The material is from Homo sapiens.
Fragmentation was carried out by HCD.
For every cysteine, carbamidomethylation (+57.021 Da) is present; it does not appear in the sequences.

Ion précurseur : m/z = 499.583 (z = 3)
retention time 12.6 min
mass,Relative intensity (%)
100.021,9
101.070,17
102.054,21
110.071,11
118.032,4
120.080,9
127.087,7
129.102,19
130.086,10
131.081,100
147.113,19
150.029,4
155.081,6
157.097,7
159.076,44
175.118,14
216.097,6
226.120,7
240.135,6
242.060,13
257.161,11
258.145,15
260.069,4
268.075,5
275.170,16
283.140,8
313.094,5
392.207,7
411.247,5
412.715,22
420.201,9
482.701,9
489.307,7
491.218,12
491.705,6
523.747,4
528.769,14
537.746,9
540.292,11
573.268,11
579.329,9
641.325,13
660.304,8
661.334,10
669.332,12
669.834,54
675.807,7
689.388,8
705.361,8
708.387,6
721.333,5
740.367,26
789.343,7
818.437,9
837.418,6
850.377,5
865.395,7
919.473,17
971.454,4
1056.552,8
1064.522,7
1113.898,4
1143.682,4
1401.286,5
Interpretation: SAGPQHTEAETIQK - 99%
Mods: none; Theoretical neutral mass: 1495.7267 Da
Ion assignments:
131.081 → a2
669.834 → y12²⁺
159.076 → b2
102.054 → imm(E)
129.102 → y1-H2O
147.113 → y1
919.473 → y8
101.070 → imm(Q)
275.170 → y2
258.145 → y2-NH3
528.769 → y9²⁺
641.325 → y11²⁺
110.071 → imm(H)
257.161 → y2-H2O
661.334 → y12-NH3²⁺
130.086 → y1-NH3
818.437 → y7
420.201 → internal GPQH
689.388 → y6
283.140 → internal GPQ
705.361 → y13²⁺
489.307 → y4
226.120 → internal PQ
675.807 → b13²⁺
127.087 → internal GP-CO
155.081 → internal GP
216.097 → b3